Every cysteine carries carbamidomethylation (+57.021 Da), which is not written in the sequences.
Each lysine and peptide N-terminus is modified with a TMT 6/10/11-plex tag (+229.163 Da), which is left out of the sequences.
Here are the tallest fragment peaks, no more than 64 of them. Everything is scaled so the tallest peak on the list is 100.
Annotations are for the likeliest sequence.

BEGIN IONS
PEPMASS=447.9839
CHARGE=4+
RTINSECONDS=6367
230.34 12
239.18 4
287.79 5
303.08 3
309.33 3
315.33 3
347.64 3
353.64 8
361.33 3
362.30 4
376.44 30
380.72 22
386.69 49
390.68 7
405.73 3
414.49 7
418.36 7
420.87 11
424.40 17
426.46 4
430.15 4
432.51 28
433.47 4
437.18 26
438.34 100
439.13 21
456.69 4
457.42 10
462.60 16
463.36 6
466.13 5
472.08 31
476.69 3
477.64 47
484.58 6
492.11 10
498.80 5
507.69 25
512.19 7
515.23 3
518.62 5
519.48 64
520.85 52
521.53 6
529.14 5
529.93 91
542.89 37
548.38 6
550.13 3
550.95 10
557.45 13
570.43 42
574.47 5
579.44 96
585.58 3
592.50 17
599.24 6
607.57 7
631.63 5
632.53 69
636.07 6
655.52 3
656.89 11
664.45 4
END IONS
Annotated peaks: 361.33 is b1, 376.44 is y1, 477.64 is y2, 507.69 is b7^2+, 519.48 is b3, 529.93 is y7^2+, 542.89 is b8^2+, 574.47 is y3-18, 579.44 is y8^2+, 592.50 is y3, 632.53 is b4, 656.89 is b10^2+, 664.45 is y10^2+
Proposed peptide: MTGLVDEAIDTK + a calcium ion in place of two protons (+37.947 Da) (site open)
Probability correct: 0.90
Runners-up: none

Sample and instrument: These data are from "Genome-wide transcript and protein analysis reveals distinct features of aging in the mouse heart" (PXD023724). This sample is of Mus musculus origin. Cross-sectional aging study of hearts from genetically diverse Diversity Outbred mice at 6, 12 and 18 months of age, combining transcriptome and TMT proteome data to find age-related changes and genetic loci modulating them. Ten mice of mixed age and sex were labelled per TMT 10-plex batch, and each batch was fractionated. Sample details: strain: Diversity Outbred; material: heart; mixed in run: 10 mice of ages 6, 12 and 18 months, both sexes. Proteins were subjected to digestion with trypsin. Spectra were acquired by CID fragmentation; the instrument was Orbitrap Fusion. MS2 resolution: low (0.5 m/z tolerance).